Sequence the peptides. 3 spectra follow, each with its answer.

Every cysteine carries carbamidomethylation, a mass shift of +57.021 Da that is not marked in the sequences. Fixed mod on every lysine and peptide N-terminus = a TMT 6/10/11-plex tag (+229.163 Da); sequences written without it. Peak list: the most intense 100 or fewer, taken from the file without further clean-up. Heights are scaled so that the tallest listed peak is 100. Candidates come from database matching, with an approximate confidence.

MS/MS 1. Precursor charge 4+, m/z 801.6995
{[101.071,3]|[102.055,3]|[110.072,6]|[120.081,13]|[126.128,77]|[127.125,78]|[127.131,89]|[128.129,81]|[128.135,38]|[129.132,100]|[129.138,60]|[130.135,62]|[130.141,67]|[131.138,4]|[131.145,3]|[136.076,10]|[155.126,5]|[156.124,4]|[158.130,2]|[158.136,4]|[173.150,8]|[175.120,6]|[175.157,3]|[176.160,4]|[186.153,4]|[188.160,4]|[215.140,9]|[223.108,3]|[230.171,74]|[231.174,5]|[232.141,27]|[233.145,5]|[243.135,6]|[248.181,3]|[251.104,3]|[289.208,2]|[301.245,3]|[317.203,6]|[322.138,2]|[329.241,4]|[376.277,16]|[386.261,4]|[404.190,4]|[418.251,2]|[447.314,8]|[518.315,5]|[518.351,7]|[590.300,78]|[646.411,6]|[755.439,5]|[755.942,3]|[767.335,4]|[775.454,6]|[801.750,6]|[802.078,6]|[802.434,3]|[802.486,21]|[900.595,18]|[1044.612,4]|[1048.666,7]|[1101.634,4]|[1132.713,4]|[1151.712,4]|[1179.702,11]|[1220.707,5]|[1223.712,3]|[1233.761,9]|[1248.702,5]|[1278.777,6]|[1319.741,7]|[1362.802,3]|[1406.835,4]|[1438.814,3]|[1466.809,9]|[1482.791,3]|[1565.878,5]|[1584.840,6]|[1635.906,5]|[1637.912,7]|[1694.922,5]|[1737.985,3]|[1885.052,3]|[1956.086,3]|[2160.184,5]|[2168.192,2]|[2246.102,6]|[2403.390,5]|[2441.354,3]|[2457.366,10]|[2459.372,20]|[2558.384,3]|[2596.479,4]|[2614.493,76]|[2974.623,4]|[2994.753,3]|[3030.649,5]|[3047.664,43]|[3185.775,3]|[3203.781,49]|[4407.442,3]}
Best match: STGDPKGFAFVEFETKEQAAK, 0.99
Explained peaks: {"129.132": "reporter", "127.131": "reporter", "128.129": "reporter", "127.125": "reporter", "590.300": "b4+", "126.128": "reporter", "2614.493": "y17+", "230.171": "cleaved tag", "130.141": "reporter", "130.135": "reporter", "129.138": "reporter", "3203.781": "precursor+", "128.135": "reporter", "376.277": "y1+", "120.081": "imm(F)", "1466.809": "b10+", "1233.761": "y7+", "447.314": "y2+", "518.351": "y3+", "1319.741": "b9+", "646.411": "y4+", "317.203": "b1+", "775.454": "y5+", "231.174": "cleaved tag M+1", "755.439": "y9++", "1694.922": "b12+", "1248.702": "b8+", "2160.184": "y15+", "1220.707": "a8+", "1565.878": "b11+", "1044.612": "b6+", "1101.634": "b7+", "1132.713": "y6+", "2596.479": "y17-H2O+", "131.138": "reporter", "1737.985": "y11+", "101.071": "imm(Q)", "1885.052": "y12+", "1956.086": "y13+", "755.942": "y9++ M+1", "102.055": "imm(E)", "2558.384": "b17+", "131.145": "reporter", "1362.802": "y8+", "1438.814": "a10+", "289.208": "a1+", "418.251": "b2+"}

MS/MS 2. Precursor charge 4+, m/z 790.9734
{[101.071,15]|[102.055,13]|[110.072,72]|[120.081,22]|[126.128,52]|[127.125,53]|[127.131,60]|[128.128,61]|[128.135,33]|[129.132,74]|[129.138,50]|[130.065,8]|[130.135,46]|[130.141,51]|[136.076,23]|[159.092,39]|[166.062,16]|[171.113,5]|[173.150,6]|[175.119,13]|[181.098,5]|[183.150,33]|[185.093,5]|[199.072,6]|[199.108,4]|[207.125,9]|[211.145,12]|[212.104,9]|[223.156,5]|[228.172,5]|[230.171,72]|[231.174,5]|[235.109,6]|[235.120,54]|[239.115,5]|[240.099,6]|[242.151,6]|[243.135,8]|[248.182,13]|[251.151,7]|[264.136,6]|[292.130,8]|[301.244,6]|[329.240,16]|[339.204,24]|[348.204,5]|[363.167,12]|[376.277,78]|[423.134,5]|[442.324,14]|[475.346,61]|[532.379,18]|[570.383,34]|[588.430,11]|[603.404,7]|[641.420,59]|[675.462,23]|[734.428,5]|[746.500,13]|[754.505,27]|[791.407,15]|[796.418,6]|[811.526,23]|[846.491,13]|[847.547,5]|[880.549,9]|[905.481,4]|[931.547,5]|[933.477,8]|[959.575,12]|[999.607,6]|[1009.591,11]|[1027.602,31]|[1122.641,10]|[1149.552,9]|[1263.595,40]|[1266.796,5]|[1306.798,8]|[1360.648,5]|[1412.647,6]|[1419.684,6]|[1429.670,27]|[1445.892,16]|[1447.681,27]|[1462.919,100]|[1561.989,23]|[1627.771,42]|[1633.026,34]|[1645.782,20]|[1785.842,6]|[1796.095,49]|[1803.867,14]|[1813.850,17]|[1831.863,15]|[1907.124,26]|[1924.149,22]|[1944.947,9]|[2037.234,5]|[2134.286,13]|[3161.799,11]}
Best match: VLQALGSEPIQYAVPVVKYDRK, 0.99
Explained peaks: {"1462.919": "y8+", "376.277": "y1+", "129.132": "reporter", "230.171": "cleaved tag", "128.128": "reporter", "127.131": "reporter", "641.420": "b4+", "127.125": "reporter", "126.128": "reporter", "130.141": "reporter", "129.138": "reporter", "1796.095": "y11+", "130.135": "reporter", "570.383": "b3+", "1633.026": "y10+", "128.135": "reporter", "1027.602": "b8+", "754.505": "b5+", "1907.124": "y12-NH3+", "339.204": "internal-PIQ", "1561.989": "y9+", "811.526": "b6+", "136.076": "imm(Y)", "1924.149": "y12+", "532.379": "y2+", "329.240": "b1+", "1445.892": "y8-NH3+", "101.071": "imm(Q)", "442.324": "b2+", "2134.286": "y14+", "102.055": "imm(E)", "363.167": "internal-QYA", "1009.591": "b8-H2O+", "880.549": "b7-H2O+", "242.151": "internal-ALG", "999.607": "a8+", "301.244": "a1+", "231.174": "cleaved tag M+1", "2037.234": "y13+", "1266.796": "y6+", "931.547": "internal-PVVKYD"}

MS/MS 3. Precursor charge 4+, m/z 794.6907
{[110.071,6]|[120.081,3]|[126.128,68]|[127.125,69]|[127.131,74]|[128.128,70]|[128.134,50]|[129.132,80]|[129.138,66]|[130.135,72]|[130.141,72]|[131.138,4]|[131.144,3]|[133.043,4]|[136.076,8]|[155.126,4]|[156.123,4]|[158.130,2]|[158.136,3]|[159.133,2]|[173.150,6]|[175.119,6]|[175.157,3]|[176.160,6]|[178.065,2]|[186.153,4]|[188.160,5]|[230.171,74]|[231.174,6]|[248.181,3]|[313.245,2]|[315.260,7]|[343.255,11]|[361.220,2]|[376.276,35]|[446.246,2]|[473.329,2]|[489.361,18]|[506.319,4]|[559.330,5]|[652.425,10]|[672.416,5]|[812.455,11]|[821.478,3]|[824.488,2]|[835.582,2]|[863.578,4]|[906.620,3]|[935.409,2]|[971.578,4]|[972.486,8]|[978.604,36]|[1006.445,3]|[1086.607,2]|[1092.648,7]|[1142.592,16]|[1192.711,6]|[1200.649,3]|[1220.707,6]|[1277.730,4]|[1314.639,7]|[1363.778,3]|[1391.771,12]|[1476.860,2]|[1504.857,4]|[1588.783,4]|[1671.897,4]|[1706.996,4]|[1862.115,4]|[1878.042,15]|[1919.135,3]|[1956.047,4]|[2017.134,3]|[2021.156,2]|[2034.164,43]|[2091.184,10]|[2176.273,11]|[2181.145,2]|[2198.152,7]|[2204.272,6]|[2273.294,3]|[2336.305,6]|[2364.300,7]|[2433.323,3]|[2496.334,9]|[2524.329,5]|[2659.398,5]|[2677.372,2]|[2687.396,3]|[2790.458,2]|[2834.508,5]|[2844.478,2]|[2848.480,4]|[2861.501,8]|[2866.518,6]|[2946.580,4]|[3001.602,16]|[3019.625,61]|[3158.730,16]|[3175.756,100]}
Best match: LYKDNQGNLKGDGLCCYLK, 0.99
Explained peaks: {"3175.756": "precursor+", "129.132": "reporter", "230.171": "cleaved tag", "127.131": "reporter", "130.141": "reporter", "130.135": "reporter", "128.128": "reporter", "127.125": "reporter", "126.128": "reporter", "129.138": "reporter", "128.134": "reporter", "2034.164": "b12+", "978.604": "b4+", "376.276": "y1+", "489.361": "y2+", "1142.592": "y7+", "1391.771": "b8+", "2176.273": "a14+", "343.255": "b1+", "812.455": "y4+", "2091.184": "b13+", "652.425": "y3+", "2496.334": "a16+", "972.486": "y5+", "136.076": "imm(Y)", "1092.648": "b5+", "2198.152": "y15+", "2364.300": "b15+", "1314.639": "y9+", "315.260": "a1+", "2204.272": "b14+", "1220.707": "b6+", "1192.711": "a6+", "231.174": "cleaved tag M+1", "2336.305": "a15+", "2524.329": "b16+", "2659.398": "a17+", "506.319": "b2+", "1671.897": "y10+", "131.138": "reporter", "133.043": "imm(C(cam))", "1862.115": "b10+", "1956.047": "y13+", "1504.857": "b9+", "863.578": "b3+", "1277.730": "b7+", "2017.134": "b12-NH3+", "131.144": "reporter", "1363.778": "a8+", "2687.396": "b17+", "1919.135": "b11+", "835.582": "a3+", "1476.860": "a9+"}

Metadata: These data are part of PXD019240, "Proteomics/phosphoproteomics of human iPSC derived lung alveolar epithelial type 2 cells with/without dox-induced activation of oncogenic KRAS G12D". The material is from Homo sapiens. Protease used: trypsin. For these measurements the instrument was Q Exactive HF-X. Multiply charged fragments may be listed at their singly charged m/z, since the data were charge-deconvoluted.